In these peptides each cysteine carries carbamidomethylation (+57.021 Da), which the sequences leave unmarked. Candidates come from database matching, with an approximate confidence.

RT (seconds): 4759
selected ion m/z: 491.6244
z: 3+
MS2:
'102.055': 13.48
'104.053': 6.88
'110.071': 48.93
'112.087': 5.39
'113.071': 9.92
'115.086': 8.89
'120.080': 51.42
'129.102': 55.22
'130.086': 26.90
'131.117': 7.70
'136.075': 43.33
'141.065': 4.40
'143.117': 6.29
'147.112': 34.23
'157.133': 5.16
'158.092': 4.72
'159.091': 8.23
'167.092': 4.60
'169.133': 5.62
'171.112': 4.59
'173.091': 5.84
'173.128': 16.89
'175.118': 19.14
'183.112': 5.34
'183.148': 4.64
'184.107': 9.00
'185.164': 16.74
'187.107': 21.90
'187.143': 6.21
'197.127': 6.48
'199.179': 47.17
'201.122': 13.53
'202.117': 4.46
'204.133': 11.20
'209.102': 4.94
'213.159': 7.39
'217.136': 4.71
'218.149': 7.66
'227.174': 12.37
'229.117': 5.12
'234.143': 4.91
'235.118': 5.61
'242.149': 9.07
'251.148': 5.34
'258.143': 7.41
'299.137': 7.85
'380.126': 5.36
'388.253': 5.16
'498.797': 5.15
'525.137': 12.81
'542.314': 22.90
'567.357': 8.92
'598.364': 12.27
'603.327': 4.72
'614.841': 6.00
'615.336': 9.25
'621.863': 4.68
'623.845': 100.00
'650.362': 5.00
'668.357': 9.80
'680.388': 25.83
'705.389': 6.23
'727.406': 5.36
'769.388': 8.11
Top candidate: LLYSIREPIVNR, 99%
Precursor mass error: +0.2 ppm
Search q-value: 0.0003
Protein match: NAD kinase 2, mitochondrial (NADK2, A0A671UWC1)
Residues: 359-370
Species: Sparus aurata
Order taken from the database: I5-R6, P8-N11
What each peak is: 102.06 Imm-E; 112.09 Imm-R-NH3; 136.08 Imm-Y; 158.09 y1-NH3+; 175.12 y1+; 199.18 a2+; 227.17 b2+; 498.80 y8++; 542.31 y9++; 598.36 y5+; 614.84 y10-H2O++; 615.34 y10-NH3++; 623.85 y10++; 680.39 y11++; 727.41 y6+

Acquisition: The analysed material came from Sparus aurata. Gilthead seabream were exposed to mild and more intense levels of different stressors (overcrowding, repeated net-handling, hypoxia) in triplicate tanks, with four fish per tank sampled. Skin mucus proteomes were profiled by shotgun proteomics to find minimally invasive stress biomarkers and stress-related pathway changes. Sample conditions: material: skin mucus; treatment: hypoxia. Enzyme: trypsin. Mass spectrometer: Q Exactive.